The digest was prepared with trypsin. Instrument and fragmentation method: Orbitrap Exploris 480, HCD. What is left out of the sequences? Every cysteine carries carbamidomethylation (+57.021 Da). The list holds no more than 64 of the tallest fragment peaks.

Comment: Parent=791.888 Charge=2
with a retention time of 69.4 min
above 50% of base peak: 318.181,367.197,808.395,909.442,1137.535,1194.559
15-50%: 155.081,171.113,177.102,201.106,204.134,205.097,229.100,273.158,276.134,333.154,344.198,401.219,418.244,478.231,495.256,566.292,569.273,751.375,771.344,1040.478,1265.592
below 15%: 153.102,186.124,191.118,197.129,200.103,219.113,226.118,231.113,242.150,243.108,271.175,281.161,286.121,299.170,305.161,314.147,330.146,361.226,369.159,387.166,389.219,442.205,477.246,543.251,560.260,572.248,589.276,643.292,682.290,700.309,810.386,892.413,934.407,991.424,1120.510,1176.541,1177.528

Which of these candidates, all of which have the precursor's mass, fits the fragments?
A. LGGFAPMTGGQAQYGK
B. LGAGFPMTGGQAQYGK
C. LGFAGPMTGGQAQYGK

Option C: LGFAGPMTGGQAQYGK. b and y ion matches: 11 for A, 13 for B and 15 for C.

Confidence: confident
Fragment ions:
m/z 153.102: b2-H2O
m/z 155.081: internal GP
m/z 171.113: b2
m/z 177.102: internal GF-CO
m/z 186.124: y2-H2O
m/z 191.118: internal FA-CO
m/z 200.103: internal QA
m/z 201.106: internal PM-CO
m/z 204.134: y2
m/z 205.097: internal GF
m/z 219.113: internal FA
m/z 226.118: internal AGP
m/z 229.100: internal PM
m/z 243.108: internal GGQ
m/z 276.134: internal GFA
m/z 286.121: internal GPM
m/z 314.147: internal GGQA
m/z 318.181: b3
m/z 330.146: internal PMT
m/z 333.154: internal GFAG
m/z 361.226: a4
m/z 367.197: y3
m/z 387.166: internal GPMT
m/z 389.219: b4
m/z 477.246: y4-H2O
m/z 478.231: y4-NH3
m/z 495.256: y4
m/z 560.260: y11-H2O(2+)
m/z 566.292: y5
m/z 569.273: y11(2+)
m/z 572.248: internal PMTGGQ
m/z 751.375: y7
m/z 808.395: y8
m/z 892.413: y9-NH3
m/z 909.442: y9
m/z 1040.478: y10
m/z 1120.510: y11-NH3
m/z 1137.535: y11
m/z 1176.541: y12-H2O
m/z 1177.528: y12-NH3
m/z 1194.559: y12
m/z 1265.592: y13